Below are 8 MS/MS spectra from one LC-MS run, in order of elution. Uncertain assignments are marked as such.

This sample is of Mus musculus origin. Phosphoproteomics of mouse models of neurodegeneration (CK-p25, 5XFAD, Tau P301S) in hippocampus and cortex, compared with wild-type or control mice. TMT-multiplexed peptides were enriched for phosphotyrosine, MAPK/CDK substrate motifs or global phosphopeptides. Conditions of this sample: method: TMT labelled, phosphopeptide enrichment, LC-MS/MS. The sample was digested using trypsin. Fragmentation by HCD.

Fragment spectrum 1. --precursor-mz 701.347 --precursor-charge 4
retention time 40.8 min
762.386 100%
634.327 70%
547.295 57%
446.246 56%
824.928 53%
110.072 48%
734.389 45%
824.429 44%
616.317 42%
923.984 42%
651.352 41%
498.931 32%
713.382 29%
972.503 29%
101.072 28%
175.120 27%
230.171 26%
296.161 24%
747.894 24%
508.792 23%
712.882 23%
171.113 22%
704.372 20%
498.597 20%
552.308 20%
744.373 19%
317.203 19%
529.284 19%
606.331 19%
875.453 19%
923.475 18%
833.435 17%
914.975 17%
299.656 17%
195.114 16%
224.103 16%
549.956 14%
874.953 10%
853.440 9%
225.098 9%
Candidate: [+229.1629]-SETSQPPT[+79.9663]PGSPSHSPLHSGPRPR (medium, 75%); [+229.1629]-SETSQPPTPGS[+79.9663]PSHSPLHSGPRPR (very low, 20%)
These differ only in where the modification sits.
Precursor neutral mass: 2801.359 Da
Fragment annotation (top candidate): 175.120: y1, 508.792: y9^2, 552.308: y10^2, 712.882: y13^2, 833.435: y16^2, 317.203: b1, 446.246: b2, 547.295: b3, 634.327: b4, 762.386: b5, 704.372: y13-NH3^2, 824.429: y16-H2O^2, 824.928: y16-NH3^2, 874.953: y17-H3PO4^2, 923.475: y18-H3PO4^2, 529.284: b3-H2O, 616.317: b4-H2O, 744.373: b5-H2O, 606.331: a4, 734.389: a5, 195.114: internal PP, 225.098: internal SH, 101.072: immonium Q, 110.072: immonium H, 230.171: whole tag, 713.382: y13^2 iso1, 875.453: y17-H3PO4^2 iso1

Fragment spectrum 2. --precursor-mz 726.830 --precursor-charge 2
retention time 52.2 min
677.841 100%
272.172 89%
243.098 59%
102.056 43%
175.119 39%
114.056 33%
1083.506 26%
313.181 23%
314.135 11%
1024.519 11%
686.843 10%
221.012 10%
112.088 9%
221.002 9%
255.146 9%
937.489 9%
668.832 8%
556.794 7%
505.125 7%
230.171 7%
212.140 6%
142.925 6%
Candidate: [+42.0106]-AEASSLERQS[+79.9663]PR (fairly high, 85%)
Mods: acetylation on the N-terminus and phosphorylation on S10
Formula: C55H94N19O25P
Precursor neutral mass: 1451.645 Da
Fragment annotation: 175.119: y1, 272.172: y2, 114.056: b1, 243.098: b2, 314.135: b3, 255.146: y2-NH3, 556.794: y10-H3PO4^2, 1083.506: b10-H3PO4, 677.841: parent-H3PO4^2, 102.056: immonium E, 112.088: immonium R-NH3

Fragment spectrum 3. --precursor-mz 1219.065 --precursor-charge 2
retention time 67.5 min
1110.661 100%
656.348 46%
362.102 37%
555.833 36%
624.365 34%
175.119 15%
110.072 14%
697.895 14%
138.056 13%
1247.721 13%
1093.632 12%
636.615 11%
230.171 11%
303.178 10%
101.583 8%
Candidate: [+42.0106]-GDM[+15.9949]ANSS[+79.9663]IEFHPK[+229.1629]PQQQR (low, 50%); [+42.0106]-GDM[+15.9949]ANS[+79.9663]SIEFHPK[+229.1629]PQQQR (low, 40%)
These differ only in where the modification sits.
Precursor neutral mass: 2436.115 Da
Fragment annotation (top candidate): 175.119: y1, 303.178: y2, 656.348: y5, 1110.661: y7, 1247.721: y8, 697.895: y9^2, 362.102: b3, 1093.632: y7-NH3, 110.072: immonium H, 230.171: whole tag

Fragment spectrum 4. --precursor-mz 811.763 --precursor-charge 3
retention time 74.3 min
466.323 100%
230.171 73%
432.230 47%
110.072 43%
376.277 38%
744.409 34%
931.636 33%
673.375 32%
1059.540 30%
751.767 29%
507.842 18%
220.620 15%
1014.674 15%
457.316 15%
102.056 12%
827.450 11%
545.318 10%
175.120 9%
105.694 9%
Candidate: [+229.1629]-SDLQAM[+15.9949]TMPTT[+79.9663]PTK[+229.1629]K[+229.1629] (high, 98%)
Mods: a TMT 6/10/11-plex tag on the N-terminus, oxidation on M6, phosphorylation on T11, a TMT 6/10/11-plex tag on K14 and a TMT 6/10/11-plex tag on K15
Formula: C93[13C]12H181N21[15N]3O34PS2
Precursor neutral mass: 2432.267 Da
Fragment annotation: 376.277: y1, 931.636: y4, 466.323: y4^2, 432.230: b2, 545.318: b3, 673.375: b4, 744.409: b5, 457.316: y4-H2O^2, 1014.674: y5-H3PO4, 507.842: y5-H3PO4^2, 827.450: b6-CH4SO, 1059.540: b8-CH4SO, 230.171: whole tag

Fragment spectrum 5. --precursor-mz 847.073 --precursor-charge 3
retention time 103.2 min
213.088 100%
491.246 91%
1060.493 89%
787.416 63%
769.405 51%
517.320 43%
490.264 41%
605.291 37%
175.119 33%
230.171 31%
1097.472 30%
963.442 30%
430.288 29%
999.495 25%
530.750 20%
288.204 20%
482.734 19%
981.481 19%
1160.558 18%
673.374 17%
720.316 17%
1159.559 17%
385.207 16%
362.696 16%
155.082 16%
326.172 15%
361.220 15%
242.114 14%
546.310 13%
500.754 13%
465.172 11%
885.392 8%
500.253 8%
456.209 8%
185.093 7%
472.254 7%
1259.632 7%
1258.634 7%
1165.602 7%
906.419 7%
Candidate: [+229.1629]-SISSS[+79.9663]NPDLAVVPGSVDDEVSR (low, 45%); [+229.1629]-SISS[+79.9663]SNPDLAVVPGSVDDEVSR (low, 45%)
These differ only in where the modification sits.
Precursor neutral mass: 2538.197 Da
Fragment annotation (top candidate): 175.119: y1, 361.220: y3, 490.264: y4, 605.291: y5, 720.316: y6, 906.419: y8, 963.442: y9, 1060.493: y10, 530.750: y10^2, 1159.559: y11, 1258.634: y12, 430.288: b2, 517.320: b3, 885.392: b6, 1097.472: b8, 472.254: y4-H2O, 673.374: b5-H3PO4, 787.416: b6-H3PO4, 999.495: b8-H3PO4, 155.082: internal PG, 185.093: internal PD-CO, 213.088: internal PD, 242.114: internal PGS, 326.172: internal PDL, 456.209: internal PGSVD, 230.171: whole tag, 1160.558: y11 iso1, 1259.632: y12 iso1

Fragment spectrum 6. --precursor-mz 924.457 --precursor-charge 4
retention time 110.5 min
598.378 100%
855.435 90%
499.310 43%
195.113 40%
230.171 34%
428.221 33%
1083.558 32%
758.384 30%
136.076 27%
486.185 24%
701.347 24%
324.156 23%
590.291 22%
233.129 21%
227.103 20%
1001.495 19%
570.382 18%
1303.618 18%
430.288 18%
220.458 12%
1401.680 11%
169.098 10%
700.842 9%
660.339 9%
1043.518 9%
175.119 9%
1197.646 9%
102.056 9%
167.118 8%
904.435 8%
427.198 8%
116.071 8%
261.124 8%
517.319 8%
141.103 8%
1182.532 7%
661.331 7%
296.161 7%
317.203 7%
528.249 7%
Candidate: [+229.1629]-SLS[+79.9663]VPGSEDIPPPPTTSPPEPPYSTPPAPSSSGR (medium, 70%); [+229.1629]-SLSVPGS[+79.9663]EDIPPPPTTSPPEPPYSTPPAPSSSGR (very low, 20%)
These differ only in where the modification sits.
Precursor neutral mass: 3693.799 Da
Fragment annotation (top candidate): 175.119: y1, 590.291: y6, 661.331: y7, 758.384: y8, 855.435: y9, 428.221: y9^2, 1043.518: y11, 1303.618: y13, 700.842: y14^2, 317.203: b1, 430.288: b2, 499.310: b3-H3PO4, 598.378: b4-H3PO4, 1083.558: b9-H3PO4, 141.103: internal PA-CO, 167.118: internal PP-CO, 169.098: internal PA, 195.113: internal PP, 227.103: internal PE, 233.129: internal PY-CO, 261.124: internal PY, 296.161: internal PPT, 324.156: internal PPE, 486.185: internal PGSED, 102.056: immonium E, 136.076: immonium Y, 230.171: whole tag

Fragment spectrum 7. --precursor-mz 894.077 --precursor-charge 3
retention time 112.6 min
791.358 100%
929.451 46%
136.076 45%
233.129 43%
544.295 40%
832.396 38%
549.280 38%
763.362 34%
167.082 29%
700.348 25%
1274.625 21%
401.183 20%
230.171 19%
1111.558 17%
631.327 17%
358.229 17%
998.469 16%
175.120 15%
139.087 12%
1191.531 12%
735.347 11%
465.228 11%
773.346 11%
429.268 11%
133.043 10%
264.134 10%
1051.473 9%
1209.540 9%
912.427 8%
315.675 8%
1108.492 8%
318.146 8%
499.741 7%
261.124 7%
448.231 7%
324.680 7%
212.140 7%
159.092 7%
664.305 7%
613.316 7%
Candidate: [+229.1629]-QADSC[+57.0215]PYGTVYLS[+79.9663]PPADTSWR (high, 99%)
Mods: a TMT 6/10/11-plex tag on the N-terminus, carbamidomethylation on C5 and phosphorylation on S13
Formula: C112[13C]4H172N28[15N]O40PS
Precursor neutral mass: 2679.209 Da
Fragment annotation: 175.120: y1, 448.231: y3, 549.280: y4, 664.305: y5, 735.347: y6, 832.396: y7, 929.451: y8, 465.228: y8^2, 358.229: b1, 429.268: b2, 544.295: b3, 631.327: b4, 791.358: b5, 1051.473: b7, 1108.492: b8, 1209.540: b9, 912.427: y8-NH3, 998.469: y9-H3PO4, 499.741: y9-H3PO4^2, 1111.558: y10-H3PO4, 1274.625: y11-H3PO4, 613.316: b4-H2O, 773.346: b5-H2O, 1191.531: b9-H2O, 763.362: a5, 233.129: internal PY-CO, 261.124: internal PY, 318.146: internal PYG, 133.043: immonium C(cam), 136.076: immonium Y, 159.092: immonium W, 230.171: whole tag

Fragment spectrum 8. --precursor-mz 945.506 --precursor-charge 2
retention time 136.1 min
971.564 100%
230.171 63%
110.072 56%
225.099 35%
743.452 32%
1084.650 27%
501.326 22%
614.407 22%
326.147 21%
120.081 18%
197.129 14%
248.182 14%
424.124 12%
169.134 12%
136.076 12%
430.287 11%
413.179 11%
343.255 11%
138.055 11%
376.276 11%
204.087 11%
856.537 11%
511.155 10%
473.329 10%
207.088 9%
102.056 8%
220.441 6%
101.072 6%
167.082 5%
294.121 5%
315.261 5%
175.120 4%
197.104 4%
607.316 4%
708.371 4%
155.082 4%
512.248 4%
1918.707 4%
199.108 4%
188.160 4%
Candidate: [+229.1629]-LSAIEIDIPVVSHS[+79.9663]T (medium, 65%); [+229.1629]-LSAIEIDIPVVSHST[+79.9663] (very low, 15%); [+229.1629]-LSAIEIDIPVVS[+79.9663]HST (very low, 5%)
These differ only in where the modification sits.
Precursor neutral mass: 1888.997 Da
Fragment annotation (top candidate): 424.124: y3, 511.155: y4, 343.255: b1, 430.287: b2, 501.326: b3, 614.407: b4, 743.452: b5, 856.537: b6, 971.564: b7, 1084.650: b8, 102.056: y1-H2O, 326.147: y3-H3PO4, 413.179: y4-H3PO4, 512.248: y5-H3PO4, 708.371: y7-H3PO4, 315.261: a1, 473.329: a3, 169.134: internal PV-CO, 197.104: internal SH-CO, 197.129: internal PV, 207.088: internal SH-H2O, 225.099: internal SH, 110.072: immonium H, 230.171: whole tag